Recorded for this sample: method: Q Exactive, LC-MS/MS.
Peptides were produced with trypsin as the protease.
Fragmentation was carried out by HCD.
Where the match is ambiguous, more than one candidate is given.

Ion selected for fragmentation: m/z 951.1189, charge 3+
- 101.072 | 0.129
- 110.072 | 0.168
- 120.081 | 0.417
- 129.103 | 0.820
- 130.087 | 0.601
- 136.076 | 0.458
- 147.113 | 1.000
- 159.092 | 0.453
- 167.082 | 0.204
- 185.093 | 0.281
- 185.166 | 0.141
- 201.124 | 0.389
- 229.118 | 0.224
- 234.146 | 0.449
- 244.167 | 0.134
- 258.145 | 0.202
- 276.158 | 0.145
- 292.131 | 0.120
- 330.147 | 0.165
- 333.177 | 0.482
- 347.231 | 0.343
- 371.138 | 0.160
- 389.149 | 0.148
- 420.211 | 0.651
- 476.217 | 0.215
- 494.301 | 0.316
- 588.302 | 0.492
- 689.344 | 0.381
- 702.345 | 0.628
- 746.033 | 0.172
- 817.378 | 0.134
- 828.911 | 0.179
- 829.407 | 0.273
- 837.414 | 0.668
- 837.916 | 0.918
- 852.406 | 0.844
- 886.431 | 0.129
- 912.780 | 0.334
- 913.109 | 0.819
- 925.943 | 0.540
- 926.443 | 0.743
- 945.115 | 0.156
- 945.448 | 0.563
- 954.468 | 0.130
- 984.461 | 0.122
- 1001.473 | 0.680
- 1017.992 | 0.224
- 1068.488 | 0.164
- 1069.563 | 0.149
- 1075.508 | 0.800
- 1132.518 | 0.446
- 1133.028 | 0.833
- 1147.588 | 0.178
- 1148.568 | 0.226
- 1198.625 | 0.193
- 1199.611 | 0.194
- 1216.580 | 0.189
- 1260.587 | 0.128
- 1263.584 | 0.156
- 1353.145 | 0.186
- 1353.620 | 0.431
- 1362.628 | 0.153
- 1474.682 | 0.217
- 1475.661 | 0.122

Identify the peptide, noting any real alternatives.
#1 DSWVERLDFNPDRYLQDNPASGEK 0.98

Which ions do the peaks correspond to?
147.113 y(1)
276.158 y(2)
333.177 y(3)
420.211 y(4)
588.302 y(6)
702.345 y(7)
817.378 y(8)
689.344 y(12)^2
852.406 y(15)^2
925.943 y(16)^2
912.780 y(23)^3
389.149 b(3)
1001.473 b(8)
1474.682 b(12)
1017.992 b(16)^2
1075.508 b(17)^2
1132.518 b(18)^2
1216.580 b(20)^2
129.103 y(1)-18
130.087 y(1)-17
258.145 y(2)-18
371.138 b(3)-18
945.115 precursor-18^3
945.448 precursor-17^3
201.124 int VE-28
229.118 int VE
101.072 imm(Q)
120.081 imm(F)
136.076 imm(Y)
159.092 imm(W)
913.109 y(23)^3+i
926.443 y(16)^2+i
1133.028 b(18)^2+i